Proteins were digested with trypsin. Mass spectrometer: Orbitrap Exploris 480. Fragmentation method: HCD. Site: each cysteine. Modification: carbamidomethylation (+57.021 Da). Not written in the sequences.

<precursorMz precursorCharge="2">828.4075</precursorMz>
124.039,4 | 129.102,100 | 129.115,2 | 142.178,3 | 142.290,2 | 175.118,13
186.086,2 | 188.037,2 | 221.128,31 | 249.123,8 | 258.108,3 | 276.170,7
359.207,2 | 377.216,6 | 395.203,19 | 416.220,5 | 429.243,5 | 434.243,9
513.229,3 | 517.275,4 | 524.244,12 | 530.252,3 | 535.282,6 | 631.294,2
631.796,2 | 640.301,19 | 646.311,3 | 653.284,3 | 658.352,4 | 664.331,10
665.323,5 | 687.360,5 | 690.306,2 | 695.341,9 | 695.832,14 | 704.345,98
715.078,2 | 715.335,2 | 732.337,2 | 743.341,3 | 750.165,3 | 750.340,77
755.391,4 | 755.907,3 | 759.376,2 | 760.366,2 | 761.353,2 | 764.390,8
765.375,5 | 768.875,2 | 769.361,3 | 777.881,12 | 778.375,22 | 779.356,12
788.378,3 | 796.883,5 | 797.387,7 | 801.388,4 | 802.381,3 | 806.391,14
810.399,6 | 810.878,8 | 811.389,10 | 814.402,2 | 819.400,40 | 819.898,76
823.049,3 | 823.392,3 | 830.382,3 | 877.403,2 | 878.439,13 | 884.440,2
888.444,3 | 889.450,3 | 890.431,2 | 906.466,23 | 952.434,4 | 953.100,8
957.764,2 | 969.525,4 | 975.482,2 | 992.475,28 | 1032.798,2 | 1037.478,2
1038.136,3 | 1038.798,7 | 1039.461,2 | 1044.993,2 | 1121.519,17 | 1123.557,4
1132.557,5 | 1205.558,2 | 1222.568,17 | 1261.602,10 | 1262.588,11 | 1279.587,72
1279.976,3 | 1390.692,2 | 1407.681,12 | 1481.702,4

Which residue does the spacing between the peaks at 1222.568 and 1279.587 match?
A residue mass of 57.021, that of glycine (G), matches the observed gap of 57.019.

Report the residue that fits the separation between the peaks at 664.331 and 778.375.
The step is 114.044; asparagine (N) has residue mass 114.043 and matches it.

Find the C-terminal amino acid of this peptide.
That is arginine (R).

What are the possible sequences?
TFKGTENKPEEGYR [99%]

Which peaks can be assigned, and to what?
175.118: y1 +R
395.203: y3 +GY
524.244: y4 +E
653.284: y5 +E
750.340: y6 +P
878.439: y7 +K
992.475: y8 +N
1121.519: y9 +E
1222.568: y10 +T
1279.587: y11 +G
640.301: y11++
1407.681: y12 +K
704.345: y12++
777.881: y13++ +F
249.123: b2 +TF
377.216: b3 +K
434.243: b4 +G
535.282: b5 +T
664.331: b6 +E
778.375: b7 +N
906.466: b8 +K
1132.557: b10 +PE
1261.602: b11 +E
1481.702: b13 +GY
732.337: y6-H2O
631.294: y11-H2O++
695.341: y12-H2O++
695.832: y12-NH3++
768.875: y13-H2O++
769.361: y13-NH3++
359.207: b3-H2O
517.275: b5-H2O
646.311: b6-H2O
760.366: b7-H2O
761.353: b7-NH3
888.444: b8-H2O
889.450: b8-NH3
221.128: a2
819.400: prec-H2O++
819.898: prec-NH3++
276.170: internal FK
129.115: R immonium
631.796: y11-H2O++ 13C